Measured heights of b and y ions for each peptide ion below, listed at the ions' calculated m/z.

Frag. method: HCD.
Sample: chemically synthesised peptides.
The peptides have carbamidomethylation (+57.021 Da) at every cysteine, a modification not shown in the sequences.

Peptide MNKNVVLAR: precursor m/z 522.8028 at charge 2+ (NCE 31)
```text
175.119|45 (y1)
246.091|9 (b2)
359.240|14 (y3)
400.261|26 (y7++)
457.283|26 (y8++)
458.309|27 (y4)
557.377|42 (y5)
671.420|100 (y6)
799.515|35 (y7)
913.558|14 (y8)
```

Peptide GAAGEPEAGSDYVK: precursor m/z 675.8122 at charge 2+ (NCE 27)
```text
129.066|6 (b2)
147.113|2 (y1)
200.103|8 (b3)
246.181|1 (y2)
257.124|6 (b4)
386.167|18 (b5)
409.245|2 (y3)
483.232|35 (y9++)
524.271|1 (y4)
547.754|1 (y10++)
576.264|1 (y11++)
611.304|1 (y5)
611.783|3 (y12++)
647.302|1 (y13++)
668.325|6 (y6)
683.299|2 (b8)
739.362|6 (y7)
827.353|1 (b10)
868.405|3 (y8)
942.380|1 (b11)
965.457|100 (y9)
1094.500|3 (y10)
1105.443|1 (b12)
1151.521|8 (y11)
1204.512|1 (b13)
1222.559|2 (y12)
```

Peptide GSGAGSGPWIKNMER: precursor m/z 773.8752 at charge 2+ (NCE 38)
```text
145.061|8 (b2)
175.119|60 (y1)
202.082|20 (b3)
273.119|11 (b4)
304.162|6 (y2)
435.202|8 (y3)
537.282|15 (y8++)
549.245|51 (y4)
565.792|14 (y9++)
609.308|5 (y10++)
637.819|13 (y11++)
673.338|5 (y12++)
677.340|100 (y5)
790.424|59 (y6)
976.503|24 (y7)
1073.556|47 (y8)
1130.578|46 (y9)
1217.609|19 (y10)
1274.631|30 (y11)
1345.668|9 (y12)
1402.690|5 (y13)
```

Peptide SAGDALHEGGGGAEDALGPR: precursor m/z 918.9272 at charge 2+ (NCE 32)
```text
159.076|4 (b2)
175.119|2 (y1)
216.098|3 (b3)
272.172|5 (y2)
329.193|10 (y3)
331.125|9 (b4)
402.162|16 (b5)
442.277|2 (y4)
513.314|40 (y5)
515.246|9 (b6)
628.341|12 (y6)
652.305|34 (b7)
661.808|86 (y14++)
718.350|14 (y15++)
753.868|18 (y16++)
757.384|4 (y7)
781.348|31 (b8)
811.382|4 (y17++)
828.421|3 (y8)
838.369|6 (b9)
839.893|16 (y18++)
885.442|7 (y9)
895.390|4 (b10)
942.464|12 (y10)
952.412|3 (b11)
999.485|19 (y11)
1056.507|100 (y12)
1185.549|76 (y13)
1209.513|2 (b14)
1322.608|47 (y14)
1324.540|10 (b15)
1395.577|3 (b16)
1435.692|8 (y15)
1508.661|5 (b17)
1565.683|2 (b18)
```